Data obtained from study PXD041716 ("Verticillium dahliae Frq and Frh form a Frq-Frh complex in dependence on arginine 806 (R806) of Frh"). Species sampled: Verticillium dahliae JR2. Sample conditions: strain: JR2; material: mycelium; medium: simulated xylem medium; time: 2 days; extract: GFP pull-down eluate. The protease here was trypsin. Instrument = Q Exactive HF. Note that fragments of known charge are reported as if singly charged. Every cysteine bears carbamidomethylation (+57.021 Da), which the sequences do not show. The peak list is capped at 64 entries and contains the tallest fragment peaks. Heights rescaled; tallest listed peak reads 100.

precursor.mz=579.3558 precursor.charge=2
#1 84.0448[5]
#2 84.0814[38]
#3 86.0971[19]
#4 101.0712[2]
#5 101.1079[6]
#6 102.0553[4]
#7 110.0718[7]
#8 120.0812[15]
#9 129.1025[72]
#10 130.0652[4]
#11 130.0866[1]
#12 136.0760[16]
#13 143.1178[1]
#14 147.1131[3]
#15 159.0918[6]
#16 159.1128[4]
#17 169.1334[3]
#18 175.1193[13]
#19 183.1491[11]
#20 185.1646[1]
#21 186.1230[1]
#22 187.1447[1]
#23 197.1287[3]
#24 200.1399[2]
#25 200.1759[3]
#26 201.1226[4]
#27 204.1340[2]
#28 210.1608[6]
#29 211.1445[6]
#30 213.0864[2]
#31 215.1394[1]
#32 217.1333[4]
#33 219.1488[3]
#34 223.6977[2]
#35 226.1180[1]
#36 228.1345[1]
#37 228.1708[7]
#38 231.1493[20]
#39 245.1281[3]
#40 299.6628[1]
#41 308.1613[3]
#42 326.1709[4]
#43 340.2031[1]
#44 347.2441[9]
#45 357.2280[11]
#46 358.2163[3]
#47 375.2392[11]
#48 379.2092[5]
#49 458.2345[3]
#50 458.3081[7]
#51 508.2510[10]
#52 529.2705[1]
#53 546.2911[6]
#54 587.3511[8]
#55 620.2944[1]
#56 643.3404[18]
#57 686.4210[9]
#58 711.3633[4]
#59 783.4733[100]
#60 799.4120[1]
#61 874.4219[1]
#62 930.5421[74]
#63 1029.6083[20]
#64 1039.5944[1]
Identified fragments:
175.12 y1 +R
458.31 y4 +AIV
587.35 y5 +E
686.42 y6 +V
783.47 y7 +P
930.54 y8 +F
1029.61 y9 +V
228.17 b2 +KV
375.24 b3 +F
210.16 b2-H2O
211.14 b2-NH3
357.23 b3-H2O
358.22 b3-NH3
101.11 a1
200.18 a2
347.24 a3
169.13 internal-PV-CO
197.13 internal-PV
217.13 internal-FP-CO
245.13 internal-FP
308.16 internal-PVE-H2O
326.17 internal-PVE
84.04 imm. E-H2O
84.08 imm. K-NH3
86.10 imm. L/I
102.06 imm. E
120.08 imm. F
ID: KVFPVEAIVR
Estimated probability: 99%
Modifications: none | Precursor error: +0.2 ppm | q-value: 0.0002 | From protein: Phosphoribosylaminoimidazole-succinocarboxamide synthase (BJF96_g3707, A0A2J8C7T3) | Protein positions: 114-123 | Protein's organism: Verticillium dahliae | Termini: one end was not made by the enzyme | Stretches of unproven order: A7-V9